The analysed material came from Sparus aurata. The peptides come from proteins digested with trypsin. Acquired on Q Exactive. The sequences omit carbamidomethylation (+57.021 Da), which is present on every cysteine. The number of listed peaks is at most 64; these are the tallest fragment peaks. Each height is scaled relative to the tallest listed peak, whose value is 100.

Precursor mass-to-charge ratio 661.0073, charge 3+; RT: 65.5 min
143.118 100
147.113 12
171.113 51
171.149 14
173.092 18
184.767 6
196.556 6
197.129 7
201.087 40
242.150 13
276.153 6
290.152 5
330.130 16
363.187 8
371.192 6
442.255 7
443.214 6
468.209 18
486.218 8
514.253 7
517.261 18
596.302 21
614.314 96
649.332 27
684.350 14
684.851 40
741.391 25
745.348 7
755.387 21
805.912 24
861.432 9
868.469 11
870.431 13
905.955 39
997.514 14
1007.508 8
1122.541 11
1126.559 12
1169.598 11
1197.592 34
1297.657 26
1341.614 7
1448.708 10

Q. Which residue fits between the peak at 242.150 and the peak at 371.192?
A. gap=129.042; residue=glutamate (E); residue mass=129.043

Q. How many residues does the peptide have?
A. The peptide has 19 residues.

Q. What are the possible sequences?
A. AVAEELAPERGIMPPGSEK (confidence 99%)

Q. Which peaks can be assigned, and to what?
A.
a2 143.12
y1 147.11
b2 171.11
y3-H2O 2+ 173.09
internal AE 201.09
b3 242.15
y2 276.15
internal AEE 330.13
y3 363.19
b4 371.19
internal AEEL 443.21
internal PPGSE 468.21
y5 517.26
y6-H2O 596.30
y6 614.31
y12 2+ 649.33
b7 684.35
y13 2+ 684.85
y14 2+ 741.39
y7 745.35
y15 2+ 805.91
y16-H2O 2+ 861.43
y16 2+ 870.43
y17 2+ 905.96
y12 1297.66